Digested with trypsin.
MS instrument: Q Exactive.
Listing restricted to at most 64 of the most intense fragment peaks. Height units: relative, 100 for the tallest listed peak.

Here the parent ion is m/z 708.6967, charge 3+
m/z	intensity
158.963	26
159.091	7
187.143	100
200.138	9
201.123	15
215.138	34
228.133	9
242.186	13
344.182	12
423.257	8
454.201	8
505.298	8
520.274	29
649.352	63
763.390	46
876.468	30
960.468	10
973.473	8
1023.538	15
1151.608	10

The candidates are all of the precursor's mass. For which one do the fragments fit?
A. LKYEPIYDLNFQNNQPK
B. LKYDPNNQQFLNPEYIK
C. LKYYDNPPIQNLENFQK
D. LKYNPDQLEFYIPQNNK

Candidate B. A count of matched b and y ions gives 1 for A, 9 for B, 1 for C and 3 for D.

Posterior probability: 0.99
Assigned peaks:
* 649.352 = y5
* 763.390 = y6
* 876.468 = y7
* 520.274 = b4
* 1023.538 = y8
* 242.186 = b2
* 1151.608 = y9
* 228.133 = int. LN
* 200.138 = int. LN-CO
* 973.473 = b8
* 423.257 = y3
* 454.201 = int. PNNQ